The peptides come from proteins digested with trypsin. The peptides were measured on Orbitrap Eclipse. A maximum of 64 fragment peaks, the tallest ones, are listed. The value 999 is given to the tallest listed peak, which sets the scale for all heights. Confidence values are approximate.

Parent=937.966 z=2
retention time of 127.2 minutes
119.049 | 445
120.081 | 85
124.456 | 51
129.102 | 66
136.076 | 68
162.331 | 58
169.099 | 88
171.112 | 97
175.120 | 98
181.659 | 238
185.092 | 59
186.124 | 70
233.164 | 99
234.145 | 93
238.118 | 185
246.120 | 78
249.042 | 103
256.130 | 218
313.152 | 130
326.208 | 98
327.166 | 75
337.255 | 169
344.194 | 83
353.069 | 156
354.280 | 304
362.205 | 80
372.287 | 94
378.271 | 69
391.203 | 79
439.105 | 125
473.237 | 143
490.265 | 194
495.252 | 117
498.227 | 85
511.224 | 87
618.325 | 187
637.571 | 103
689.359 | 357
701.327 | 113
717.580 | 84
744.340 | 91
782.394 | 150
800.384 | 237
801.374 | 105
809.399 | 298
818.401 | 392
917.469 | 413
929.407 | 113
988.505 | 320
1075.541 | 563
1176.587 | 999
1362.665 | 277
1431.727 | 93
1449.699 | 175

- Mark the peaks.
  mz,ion
234.145,y2 +SK
362.205,y3 +Q
490.265,y4 +Q
618.325,y5 +Q
689.359,y6 +A
818.401,y7 +E
917.469,y8 +V
988.505,y9 +A
1075.541,y10 +S
1176.587,y11 +T
1362.665,y12 +W
1449.699,y13 +S
809.399,y15²⁺ +PA
171.112,b2 +IG
129.102,y1-H2O
344.194,y3-H2O
473.237,y4-NH3
801.374,y7-NH3
495.252,b6-H2O
169.099,int(PA)
185.092,int(SP)
238.118,int(SPA-H2O)
256.130,int(SPA)
313.152,int(GSPA)

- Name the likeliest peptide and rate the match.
  IGSPASWTSAVEAQQQSK
Probability: 99%
Other possibilities: none found

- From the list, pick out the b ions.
  b2.

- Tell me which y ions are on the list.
  y2, y3, y4, y5, y6, y7, y8, y9, y10, y11, y12, y13 and y15.

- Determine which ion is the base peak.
  The m/z 1176.587 peak is y11, meaning the last 11 residues (TSAVEAQQQSK), charge 1+.